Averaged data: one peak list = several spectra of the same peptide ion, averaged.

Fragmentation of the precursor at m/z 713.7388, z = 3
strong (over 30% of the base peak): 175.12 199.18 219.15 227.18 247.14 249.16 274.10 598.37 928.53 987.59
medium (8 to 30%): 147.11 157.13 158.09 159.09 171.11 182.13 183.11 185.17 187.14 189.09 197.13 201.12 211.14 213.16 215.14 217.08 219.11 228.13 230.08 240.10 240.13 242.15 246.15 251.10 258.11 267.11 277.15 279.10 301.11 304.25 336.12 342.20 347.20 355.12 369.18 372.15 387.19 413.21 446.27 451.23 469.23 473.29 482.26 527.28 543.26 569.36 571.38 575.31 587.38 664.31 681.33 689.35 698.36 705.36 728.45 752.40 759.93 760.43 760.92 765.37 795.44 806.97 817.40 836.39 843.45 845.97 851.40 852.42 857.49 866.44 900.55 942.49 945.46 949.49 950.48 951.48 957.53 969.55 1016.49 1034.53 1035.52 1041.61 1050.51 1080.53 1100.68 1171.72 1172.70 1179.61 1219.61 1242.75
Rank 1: LLDNAAADLAAISGQKPLIT(ox)K (prob. 0.99)
PTMs: oxidation on T20
Molecular formula: C94H163N25O31
Bonds covered: 10 of 20
Fragment ions: a2 at 199.18; y9 at 987.59; b2 at 227.18; int DNA at 301.11; y10 at 1100.68; y5 at 587.38; int AAD at 258.11; y8 at 900.55; b10-17 at 951.48; y12 at 1242.75; y11 at 1171.72; y1 at 147.11; b3 at 342.20; b10-18 at 950.48; y2-18 at 246.15; y16(2+) at 806.97; b5 at 527.28; int DNAA at 372.15; y5-18 at 569.36

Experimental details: Sample species: Escherichia coli. Fragmented using HCD.